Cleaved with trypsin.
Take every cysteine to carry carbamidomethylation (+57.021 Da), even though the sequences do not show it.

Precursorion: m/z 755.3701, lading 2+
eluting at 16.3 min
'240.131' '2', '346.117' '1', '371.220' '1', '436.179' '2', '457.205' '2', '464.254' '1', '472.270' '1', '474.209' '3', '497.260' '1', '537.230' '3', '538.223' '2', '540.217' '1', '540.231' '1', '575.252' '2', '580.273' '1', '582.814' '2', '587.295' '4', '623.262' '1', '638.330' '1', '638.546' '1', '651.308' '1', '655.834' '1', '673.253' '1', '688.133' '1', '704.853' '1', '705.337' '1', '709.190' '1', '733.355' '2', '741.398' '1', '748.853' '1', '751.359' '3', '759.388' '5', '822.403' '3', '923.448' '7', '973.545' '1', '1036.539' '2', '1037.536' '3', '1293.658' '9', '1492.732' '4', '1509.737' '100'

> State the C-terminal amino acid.
Residue: lysine (K).

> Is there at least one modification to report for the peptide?
No modification to report.

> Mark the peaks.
{"1509.74": "parent+", "1293.66": "y11+", "923.45": "y8+", "759.39": "b7+", "587.30": "b5+", "751.36": "y6+", "822.40": "y7+", "537.23": "y4+", "474.21": "b4+", "436.18": "y3+", "582.81": "y10++", "1036.54": "y9+", "733.36": "y6-H2O+", "346.12": "b3+", "704.85": "y12++", "638.33": "y11-H2O++", "472.27": "int(EKLT)"}

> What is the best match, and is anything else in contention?
TDEKLTATITCEK, 0.99

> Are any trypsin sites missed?
Yes: after K4 (1 in all).

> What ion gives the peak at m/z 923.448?
m/z 923.448 represents y8+, namely the last 8 residues (TATITCEK), charge 1+.

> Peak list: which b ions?
b3, b4, b5 and b7.